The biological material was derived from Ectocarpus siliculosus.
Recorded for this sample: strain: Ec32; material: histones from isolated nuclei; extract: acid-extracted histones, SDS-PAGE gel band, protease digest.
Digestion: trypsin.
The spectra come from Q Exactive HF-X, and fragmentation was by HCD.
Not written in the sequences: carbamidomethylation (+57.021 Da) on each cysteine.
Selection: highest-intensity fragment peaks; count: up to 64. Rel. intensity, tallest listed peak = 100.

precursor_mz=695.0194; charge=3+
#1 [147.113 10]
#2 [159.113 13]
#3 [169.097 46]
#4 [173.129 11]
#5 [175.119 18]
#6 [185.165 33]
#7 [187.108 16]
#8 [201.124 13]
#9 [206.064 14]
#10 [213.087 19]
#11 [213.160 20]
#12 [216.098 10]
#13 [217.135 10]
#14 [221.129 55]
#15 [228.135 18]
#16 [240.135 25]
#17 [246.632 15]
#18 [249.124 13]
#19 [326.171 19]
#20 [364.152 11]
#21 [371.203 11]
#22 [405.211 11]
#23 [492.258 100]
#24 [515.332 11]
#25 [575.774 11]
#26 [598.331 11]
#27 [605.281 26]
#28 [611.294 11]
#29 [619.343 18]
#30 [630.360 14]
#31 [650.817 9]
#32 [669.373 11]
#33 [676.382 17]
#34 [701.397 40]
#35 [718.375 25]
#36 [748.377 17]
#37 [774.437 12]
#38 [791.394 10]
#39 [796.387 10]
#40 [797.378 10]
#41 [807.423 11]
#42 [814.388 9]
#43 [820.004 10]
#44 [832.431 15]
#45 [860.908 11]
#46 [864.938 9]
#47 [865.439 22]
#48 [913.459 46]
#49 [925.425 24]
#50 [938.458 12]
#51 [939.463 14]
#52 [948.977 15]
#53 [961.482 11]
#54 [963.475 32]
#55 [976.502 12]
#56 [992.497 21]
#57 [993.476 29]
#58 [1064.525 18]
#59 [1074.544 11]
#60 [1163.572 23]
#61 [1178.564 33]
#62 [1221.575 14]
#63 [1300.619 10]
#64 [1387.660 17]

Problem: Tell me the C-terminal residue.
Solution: The residue is arginine (R).

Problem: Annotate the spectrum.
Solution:
175.12 y1
492.26 y4
246.63 y4^2
676.38 y6
791.39 y7
993.48 y9
1163.57 y11
1300.62 y12
650.82 y12^2
1387.66 y13
807.42 y15^2
864.94 y16^2
913.46 y17^2
948.98 y18^2
992.50 y19^2
187.11 b2
169.10 b2-H2O
240.14 b3-H2O
159.11 a2
326.17 int PDL

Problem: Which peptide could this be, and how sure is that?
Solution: VSAPDLISHGLSDDAIPGYR
Reliability: very high, 99%

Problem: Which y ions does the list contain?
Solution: y1, y4, y6, y7, y9, y11, y12, y13, y15, y16, y17, y18 and y19.

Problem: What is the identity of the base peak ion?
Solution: The signal at m/z 492.258 is annotated y4: the last 4 residues (PGYR), charge 1+.